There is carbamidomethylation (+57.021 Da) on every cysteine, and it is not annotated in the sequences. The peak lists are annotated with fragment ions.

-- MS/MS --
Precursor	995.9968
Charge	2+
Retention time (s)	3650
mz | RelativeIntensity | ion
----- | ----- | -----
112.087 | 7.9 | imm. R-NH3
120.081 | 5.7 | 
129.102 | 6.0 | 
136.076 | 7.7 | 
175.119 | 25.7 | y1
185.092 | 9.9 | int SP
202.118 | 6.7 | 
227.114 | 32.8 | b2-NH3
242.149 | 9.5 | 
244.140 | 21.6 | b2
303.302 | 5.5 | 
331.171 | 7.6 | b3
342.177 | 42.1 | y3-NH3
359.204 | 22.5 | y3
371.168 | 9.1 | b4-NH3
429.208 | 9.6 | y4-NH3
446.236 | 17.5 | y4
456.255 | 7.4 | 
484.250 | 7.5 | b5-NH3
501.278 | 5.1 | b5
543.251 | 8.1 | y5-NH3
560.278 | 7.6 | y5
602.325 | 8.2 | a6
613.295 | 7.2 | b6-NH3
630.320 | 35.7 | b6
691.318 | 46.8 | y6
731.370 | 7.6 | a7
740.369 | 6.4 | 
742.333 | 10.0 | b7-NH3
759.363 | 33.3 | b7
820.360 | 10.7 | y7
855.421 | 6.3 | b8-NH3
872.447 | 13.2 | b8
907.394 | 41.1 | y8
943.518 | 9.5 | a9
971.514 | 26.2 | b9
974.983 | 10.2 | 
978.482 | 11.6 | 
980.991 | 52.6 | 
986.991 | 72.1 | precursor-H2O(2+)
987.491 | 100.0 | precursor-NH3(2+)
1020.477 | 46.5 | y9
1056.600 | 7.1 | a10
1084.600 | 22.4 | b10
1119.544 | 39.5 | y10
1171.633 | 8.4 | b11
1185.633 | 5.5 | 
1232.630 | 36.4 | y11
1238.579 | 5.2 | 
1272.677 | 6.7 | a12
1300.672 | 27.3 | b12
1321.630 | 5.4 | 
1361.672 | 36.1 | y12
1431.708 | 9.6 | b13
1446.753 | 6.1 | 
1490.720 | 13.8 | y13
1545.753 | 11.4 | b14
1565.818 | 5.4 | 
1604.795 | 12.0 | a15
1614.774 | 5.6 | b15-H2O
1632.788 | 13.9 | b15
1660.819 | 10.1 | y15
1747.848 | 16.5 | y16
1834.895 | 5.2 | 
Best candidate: SRSGLEELVLSEMNSPSR
Posterior probability: 99%
Modified residues: none
Formula: C81H139N25O31S
Theoretical neutral mass: 1989.9790 Da
Protein match: GRIP1-associated protein 1 (GRIPAP1, Q4V328)
Position in protein: 641-658
Residues the ladder does not order: S1-R2, G4-L5, P16-S17

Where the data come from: Sample source (organism): Homo sapiens. Sample details: strain: HEK293; material: cells; extract: total proteome; method: SILAC labelling; fraction: 04. The digest was prepared with trypsin. Peptide fragmentation: HCD.